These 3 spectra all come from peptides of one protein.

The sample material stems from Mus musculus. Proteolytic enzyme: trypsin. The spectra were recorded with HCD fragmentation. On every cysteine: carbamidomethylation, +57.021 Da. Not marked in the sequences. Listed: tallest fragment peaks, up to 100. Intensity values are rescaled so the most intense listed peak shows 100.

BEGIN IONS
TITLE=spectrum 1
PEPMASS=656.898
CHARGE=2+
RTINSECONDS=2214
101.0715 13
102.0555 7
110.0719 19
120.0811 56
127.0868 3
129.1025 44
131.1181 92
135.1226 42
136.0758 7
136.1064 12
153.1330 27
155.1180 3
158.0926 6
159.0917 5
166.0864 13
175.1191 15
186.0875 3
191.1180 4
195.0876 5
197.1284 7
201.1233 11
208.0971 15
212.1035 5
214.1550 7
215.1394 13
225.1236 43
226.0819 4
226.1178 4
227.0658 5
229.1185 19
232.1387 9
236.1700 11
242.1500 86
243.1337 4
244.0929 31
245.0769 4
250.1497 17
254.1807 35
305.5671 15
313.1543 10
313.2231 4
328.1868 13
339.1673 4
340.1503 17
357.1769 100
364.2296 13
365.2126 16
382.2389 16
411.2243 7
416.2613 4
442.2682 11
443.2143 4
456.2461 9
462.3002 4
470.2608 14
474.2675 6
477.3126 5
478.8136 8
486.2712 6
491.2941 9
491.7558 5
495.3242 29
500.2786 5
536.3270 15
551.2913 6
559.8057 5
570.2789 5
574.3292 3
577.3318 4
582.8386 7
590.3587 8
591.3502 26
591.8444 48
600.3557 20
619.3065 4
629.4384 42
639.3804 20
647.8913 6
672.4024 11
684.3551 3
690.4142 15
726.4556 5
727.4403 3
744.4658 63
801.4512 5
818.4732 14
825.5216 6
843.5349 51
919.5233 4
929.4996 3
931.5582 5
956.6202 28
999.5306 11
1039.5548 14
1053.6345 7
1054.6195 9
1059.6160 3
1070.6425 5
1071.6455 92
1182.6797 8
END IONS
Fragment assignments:
  101.0715 imm. Q
  135.1226 y1-H2O
  136.1064 y1-NH3
  153.1330 y1
  201.1233 internal DL-CO
  214.1550 a2
  225.1236 b2-NH3
  229.1185 internal DL
  236.1700 y2-H2O
  242.1500 b2
  244.0929 internal QD
  250.1497 internal DK(+6)
  254.1807 y2
  328.1868 internal DLV
  339.1673 b3-H2O
  340.1503 b3-NH3
  357.1769 b3
  364.2296 y3-H2O
  365.2126 y3-NH3
  382.2389 y3
  442.2682 a4
  443.2143 internal DLVD
  456.2461 internal QDLV
  462.3002 internal LVDK(+6)
  470.2608 b4
  477.3126 y4-H2O
  478.8136 y8++
  491.2941 internal DK(+6)LQ
  495.3242 y4
  536.3270 y9++
  591.3502 y10-H2O++
  591.8444 y10-NH3++
  600.3557 y10++
  629.4384 y5
  647.8913 parent-H2O++
  684.3551 b6
  726.4556 y6-H2O
  727.4403 y6-NH3
  744.4658 y6
  801.4512 b7-NH3
  818.4732 b7
  825.5216 y7-H2O
  843.5349 y7
  931.5582 b8
  956.6202 y8
  1053.6345 y9-H2O
  1054.6195 y9-NH3
  1059.6160 b9
  1071.6455 y9
  1182.6797 y10-NH3
Possible sequences:
  LQDLVDK(+6)LQTK(+6) (0.99)

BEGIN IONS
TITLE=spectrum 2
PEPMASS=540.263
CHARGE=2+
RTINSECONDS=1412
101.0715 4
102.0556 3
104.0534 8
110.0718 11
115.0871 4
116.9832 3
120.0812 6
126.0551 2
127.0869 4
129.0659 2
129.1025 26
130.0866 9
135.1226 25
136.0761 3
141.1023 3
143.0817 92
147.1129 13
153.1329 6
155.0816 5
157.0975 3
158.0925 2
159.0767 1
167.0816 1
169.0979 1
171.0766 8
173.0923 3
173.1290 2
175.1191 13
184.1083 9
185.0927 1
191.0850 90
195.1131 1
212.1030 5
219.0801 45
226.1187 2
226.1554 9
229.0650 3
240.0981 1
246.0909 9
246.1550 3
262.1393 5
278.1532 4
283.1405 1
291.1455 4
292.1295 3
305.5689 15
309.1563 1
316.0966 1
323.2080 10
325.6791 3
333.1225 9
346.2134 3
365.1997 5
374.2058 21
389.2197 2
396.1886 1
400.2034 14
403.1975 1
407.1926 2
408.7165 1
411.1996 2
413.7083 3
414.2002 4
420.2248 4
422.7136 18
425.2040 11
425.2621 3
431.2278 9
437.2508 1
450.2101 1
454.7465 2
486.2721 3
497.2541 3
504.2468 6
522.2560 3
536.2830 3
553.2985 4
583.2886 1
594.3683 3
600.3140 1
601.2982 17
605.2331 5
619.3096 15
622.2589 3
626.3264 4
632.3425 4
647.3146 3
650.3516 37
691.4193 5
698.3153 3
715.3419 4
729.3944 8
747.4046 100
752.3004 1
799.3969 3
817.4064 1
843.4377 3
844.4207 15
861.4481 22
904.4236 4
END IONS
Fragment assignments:
  104.0534 imm. M
  129.1025 y1-H2O
  130.0866 y1-NH3
  136.0761 imm. Y
  147.1129 y1
  184.1083 internal NP-CO
  191.0850 a2
  195.1131 internal PP
  212.1030 internal NP
  219.0801 b2
  226.1554 internal PK
  246.0909 internal MN
  262.1393 y2
  309.1563 internal NPP
  316.0966 b3-NH3
  323.2080 internal PPK
  325.6791 y5++
  333.1225 b3
  365.1997 y6-H2O++
  374.2058 y6++
  389.2197 internal PKY
  407.1926 y3-H2O
  422.7136 y7-NH3++
  425.2040 y3
  431.2278 y7++
  437.2508 internal NPPK
  486.2721 internal PPKY
  504.2468 internal PKYD
  553.2985 y4
  601.2982 internal PPKYD
  632.3425 y5-H2O
  650.3516 y5
  729.3944 y6-H2O
  747.4046 y6
  843.4377 y7-H2O
  844.4207 y7-NH3
  861.4481 y7
Possible sequences:
  SMNPPKYDK (0.99)

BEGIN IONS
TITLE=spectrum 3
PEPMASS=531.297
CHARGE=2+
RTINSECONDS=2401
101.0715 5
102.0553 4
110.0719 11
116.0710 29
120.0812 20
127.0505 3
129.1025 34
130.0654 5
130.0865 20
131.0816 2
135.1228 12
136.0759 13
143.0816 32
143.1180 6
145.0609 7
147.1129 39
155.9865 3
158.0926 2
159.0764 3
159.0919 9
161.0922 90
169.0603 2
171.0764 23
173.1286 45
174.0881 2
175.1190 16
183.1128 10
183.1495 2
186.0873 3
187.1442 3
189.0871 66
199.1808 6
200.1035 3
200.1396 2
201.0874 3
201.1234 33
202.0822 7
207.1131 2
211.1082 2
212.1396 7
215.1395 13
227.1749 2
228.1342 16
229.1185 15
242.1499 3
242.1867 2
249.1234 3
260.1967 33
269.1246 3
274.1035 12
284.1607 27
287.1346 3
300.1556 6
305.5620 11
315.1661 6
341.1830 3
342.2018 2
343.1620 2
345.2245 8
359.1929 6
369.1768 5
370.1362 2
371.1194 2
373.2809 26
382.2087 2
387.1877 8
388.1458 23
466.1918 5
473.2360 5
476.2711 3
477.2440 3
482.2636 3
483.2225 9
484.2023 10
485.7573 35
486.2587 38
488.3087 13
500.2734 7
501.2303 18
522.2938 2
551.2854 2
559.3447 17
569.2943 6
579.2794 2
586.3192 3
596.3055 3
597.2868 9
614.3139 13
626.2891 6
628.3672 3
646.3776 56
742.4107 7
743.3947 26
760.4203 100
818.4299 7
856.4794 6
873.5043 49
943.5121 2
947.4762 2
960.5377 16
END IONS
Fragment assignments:
  129.1025 y1-H2O
  130.0865 y1-NH3
  131.0816 internal SA-CO
  147.1129 y1
  159.0764 internal SA
  161.0922 a2
  171.0764 b2-H2O
  173.1286 internal SL-CO
  174.0881 internal NS-CO
  183.1128 internal SL-H2O
  189.0871 b2
  199.1808 internal LL-CO
  200.1396 internal LN-CO
  201.1234 internal SL
  202.0822 internal NS
  227.1749 internal LL
  228.1342 internal LN
  229.1185 internal DL
  242.1867 y2-H2O
  260.1967 y2
  274.1035 internal SAD
  284.1607 b3-H2O
  300.1556 internal ADL
  315.1661 internal SLN
  342.2018 internal DLL
  373.2809 y3
  387.1877 internal SADL
  388.1458 internal NSAD
  488.3087 y4
  522.2938 parent-H2O++
  559.3447 y5
  628.3672 y6-H2O
  646.3776 y6
  742.4107 y7-H2O
  743.3947 y7-NH3
  760.4203 y7
  856.4794 y8-NH3
  873.5043 y8
  943.5121 y9-NH3
  960.5377 y9
Possible sequences:
  TSLNSADLLK (0.99)

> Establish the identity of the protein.
Myosin-4 (Myh4, Q5SX39).